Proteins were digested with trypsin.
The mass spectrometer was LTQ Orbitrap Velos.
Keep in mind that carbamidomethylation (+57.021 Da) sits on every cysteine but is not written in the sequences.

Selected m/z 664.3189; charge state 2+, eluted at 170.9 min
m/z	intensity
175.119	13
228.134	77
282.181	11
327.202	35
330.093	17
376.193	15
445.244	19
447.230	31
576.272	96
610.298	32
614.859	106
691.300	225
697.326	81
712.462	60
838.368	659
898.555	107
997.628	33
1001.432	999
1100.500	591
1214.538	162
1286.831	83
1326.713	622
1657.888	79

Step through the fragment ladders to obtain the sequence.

The neutral mass of the precursor (m/z 664.3189, 2+) is 1326.623 Da.

y series | from C-terminus | start H2O + H+ (19.018):
y1 175.119: +156.101 = R
y ion 376.193: +201.074 = a gap that could be N + S
y ion 447.230: +71.037 = A
y ion 576.272: +129.042 = E
y ion 691.300: +115.028 = D
y ion 838.368: +147.068 = F
y ion 1001.432: +163.064 = Y
y ion 1100.500: +99.068 = V
y ion 1214.538: +114.038 = N
Step from the last y ion to MH+: 113.09 = L/I

b ladder as read from the N-terminus, with a proton (1.007) as the base:
b2 228.134: +227.127 = a gap that could be A + R, or L/I + N, or Q + V
b3 327.202: +99.068 = V

These steps get as far as LNVYFDEA{201.074}R, leaving the gaps open. L stands for leucine or isoleucine, which have the same mass.

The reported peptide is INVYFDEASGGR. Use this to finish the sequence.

- SGG: calculated 201.075, observed 201.074
Total: 1326.620 Da calculated, 1326.623 Da from the precursor.

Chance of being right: 99%
Labelled peaks: 175.119 y1, 228.134 b2, 327.202 b3, 376.193 y4, 447.230 y5, 576.272 y6, 691.300 y7, 838.368 y8, 1001.432 y9, 1100.500 y10, 1214.538 y11